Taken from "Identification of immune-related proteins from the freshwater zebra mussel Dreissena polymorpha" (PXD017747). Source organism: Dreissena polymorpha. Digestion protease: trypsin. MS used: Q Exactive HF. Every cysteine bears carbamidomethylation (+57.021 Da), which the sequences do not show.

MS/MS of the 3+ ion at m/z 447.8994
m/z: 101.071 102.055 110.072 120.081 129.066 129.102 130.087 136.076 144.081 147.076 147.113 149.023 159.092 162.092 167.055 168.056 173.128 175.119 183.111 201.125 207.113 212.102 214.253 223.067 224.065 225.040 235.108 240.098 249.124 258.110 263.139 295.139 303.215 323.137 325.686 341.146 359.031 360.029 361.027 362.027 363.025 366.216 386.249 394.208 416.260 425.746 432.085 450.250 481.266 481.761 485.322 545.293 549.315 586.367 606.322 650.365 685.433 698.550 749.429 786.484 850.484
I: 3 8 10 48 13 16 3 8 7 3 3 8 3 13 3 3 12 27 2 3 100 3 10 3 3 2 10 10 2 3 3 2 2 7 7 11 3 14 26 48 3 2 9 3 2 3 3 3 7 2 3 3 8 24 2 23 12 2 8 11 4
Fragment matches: 175.119 y1, 303.215 y2, 450.250 y3, 549.315 y4, 650.365 y5, 325.686 y5++, 749.429 y6, 850.484 y7, 425.746 y7++, 235.108 b2, 386.249 y3-CH4SO, 485.322 y4-CH4SO, 586.367 y5-CH4SO, 685.433 y6-CH4SO, 366.216 y6-H2O++, 786.484 y7-CH4SO, 481.266 y8-NH3++, 545.293 y9-H2O++, 207.113 a2, 173.128 int(TV-CO), 201.125 int(TV), 240.098 int(EQ-H2O), 258.110 int(EQ), 101.071 immonium Q, 102.055 immonium E, 120.081 immonium F
Candidate peptides:
1. SFEQTVTVM(+15.99)KR, probability 0.99
Mods: oxidation on M9; Molecular formula: C57H96N16O19S; Error: +0.4 ppm; Bonds covered: 8 of 10; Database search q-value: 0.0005; From protein: SUEL-type lectin domain-containing protein (DPMN_096339, A0A9D4L9P8); Position in protein: 176-186; Protein's organism: Dreissena polymorpha; Order taken from the database: S1-F2, E3-Q4